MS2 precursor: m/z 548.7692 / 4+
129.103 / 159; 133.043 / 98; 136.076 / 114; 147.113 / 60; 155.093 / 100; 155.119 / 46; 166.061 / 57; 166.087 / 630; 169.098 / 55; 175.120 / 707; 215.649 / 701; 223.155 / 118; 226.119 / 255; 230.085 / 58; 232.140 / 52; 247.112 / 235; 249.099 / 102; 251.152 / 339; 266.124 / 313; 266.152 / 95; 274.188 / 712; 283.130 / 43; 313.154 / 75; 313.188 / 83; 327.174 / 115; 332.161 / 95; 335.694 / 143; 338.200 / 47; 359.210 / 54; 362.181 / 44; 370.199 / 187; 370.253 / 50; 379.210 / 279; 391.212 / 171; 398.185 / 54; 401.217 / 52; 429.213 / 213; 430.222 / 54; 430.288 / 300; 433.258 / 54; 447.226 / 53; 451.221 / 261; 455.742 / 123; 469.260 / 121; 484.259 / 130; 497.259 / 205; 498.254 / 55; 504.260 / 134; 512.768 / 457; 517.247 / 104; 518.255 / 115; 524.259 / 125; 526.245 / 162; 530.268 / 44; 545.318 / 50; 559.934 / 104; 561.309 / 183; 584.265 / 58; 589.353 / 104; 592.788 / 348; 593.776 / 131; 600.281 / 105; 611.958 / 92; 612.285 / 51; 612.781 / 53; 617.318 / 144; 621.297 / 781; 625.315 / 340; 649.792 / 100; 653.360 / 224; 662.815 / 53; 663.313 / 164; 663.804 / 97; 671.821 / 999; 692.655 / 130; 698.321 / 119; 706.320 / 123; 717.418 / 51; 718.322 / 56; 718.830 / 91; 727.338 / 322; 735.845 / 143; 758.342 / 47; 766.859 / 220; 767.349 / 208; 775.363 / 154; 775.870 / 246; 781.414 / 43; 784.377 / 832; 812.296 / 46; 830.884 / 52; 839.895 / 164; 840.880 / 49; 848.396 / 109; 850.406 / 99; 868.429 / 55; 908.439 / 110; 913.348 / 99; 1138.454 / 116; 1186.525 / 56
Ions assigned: 175.120 -> y(1), 430.288 -> y(3), 215.649 -> y(3) 2+, 545.318 -> y(4), 455.742 -> y(7) 2+, 484.259 -> y(8) 2+, 512.768 -> y(9) 2+, 592.788 -> y(10) 2+, 621.297 -> y(11) 2+, 671.821 -> y(12) 2+, 735.845 -> y(13) 2+, 784.377 -> y(14) 2+, 848.396 -> y(15) 2+, 698.321 -> y(18) 3+, 247.112 -> b(2), 497.259 -> b(4), 625.315 -> b(5), 447.226 -> y(7)-NH3 2+, 504.260 -> y(9)-NH3 2+, 584.265 -> y(10)-NH3 2+, 612.285 -> y(11)-H2O 2+, 612.781 -> y(11)-NH3 2+, 662.815 -> y(12)-H2O 2+, 663.313 -> y(12)-NH3 2+, 727.338 -> y(13)-NH3 2+, 775.363 -> y(14)-H2O 2+, 775.870 -> y(14)-NH3 2+, 839.895 -> y(15)-NH3 2+, 433.258 -> b(4)-CH4SO, 469.260 -> a(4), 223.155 -> internal-IH-CO, 226.119 -> internal-QP, 251.152 -> internal-IH, 266.124 -> internal-HQ, 379.210 -> internal-IHQ, 398.185 -> internal-M(+15.99)IH, 526.245 -> internal-M(+15.99)IHQ, 133.043 -> C(cam) immonium
Putative IDs: {"VM(+15.99)IHQPQTGC(+57.02)GGHVEDVRR": "almost certain"}
Mods: oxidation on M2 and carbamidomethylation on C10 | Formula: C89H146N32O29S2 | Precursor error: +4.6 ppm | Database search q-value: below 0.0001

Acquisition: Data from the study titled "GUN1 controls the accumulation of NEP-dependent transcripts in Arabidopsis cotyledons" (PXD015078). Biological source: Arabidopsis thaliana. Sample details: strain: Col-0; genotype: wild type; material: seedlings (cotyledons); treatment: none (no lincomycin); time: 6 days after sowing; extract: soluble protein fraction. Digestion enzyme: trypsin. Instrument used: Q Exactive.